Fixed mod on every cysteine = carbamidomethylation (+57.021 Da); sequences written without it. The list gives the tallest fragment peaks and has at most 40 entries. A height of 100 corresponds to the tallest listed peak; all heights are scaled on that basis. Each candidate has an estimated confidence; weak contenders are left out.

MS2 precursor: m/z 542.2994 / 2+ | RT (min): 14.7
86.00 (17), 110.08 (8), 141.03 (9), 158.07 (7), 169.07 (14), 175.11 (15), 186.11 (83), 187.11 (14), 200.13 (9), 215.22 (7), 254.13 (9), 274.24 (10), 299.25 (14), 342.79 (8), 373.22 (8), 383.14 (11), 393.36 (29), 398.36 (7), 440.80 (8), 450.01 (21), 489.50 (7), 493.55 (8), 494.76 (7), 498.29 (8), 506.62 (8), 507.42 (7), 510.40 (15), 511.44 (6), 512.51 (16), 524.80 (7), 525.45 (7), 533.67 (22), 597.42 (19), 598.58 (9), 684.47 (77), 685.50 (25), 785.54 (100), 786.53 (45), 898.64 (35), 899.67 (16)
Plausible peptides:
* ANLTSSHVVR | 99%
Modified residues: none
Chemical formula: C45H78N16O15
Error: +0.9 ppm
Bonds covered: 8 of 9
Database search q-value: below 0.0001
Protein: Carrier superfamily protein (TGME49_248320, A0A125YYN4)
Taxon: Toxoplasma gondii
Order not shown by the fragments: A1-N2
Annotation: 110.08 imm H, 169.07 b2-17, 175.11 y1, 186.11 b2, 274.24 y2, 299.25 b3, 342.79 y6(2+), 373.22 y3, 383.14 b4-17, 393.36 y7(2+), 440.80 y8-18(2+), 450.01 y8(2+), 510.40 y4, 511.44 y4 13C, 533.67 parent-18(2+), 597.42 y5, 598.58 y5 13C, 684.47 y6, 685.50 y6 13C, 785.54 y7, 786.53 y7 13C, 898.64 y8, 899.67 y8 13C

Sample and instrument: The biological source of the sample is Toxoplasma gondii. Cryo-EM structures of the Toxoplasma gondii conoid complexes were determined and conoid proteins identified. Proteomics of isolated conoid preparations (gel-separated, pooled sections) supported protein identification; a single run is deposited. Proteolytic enzyme: trypsin. Spectra were acquired on Orbitrap Eclipse. Fragments were measured at unit resolution, so match them within 0.5 m/z.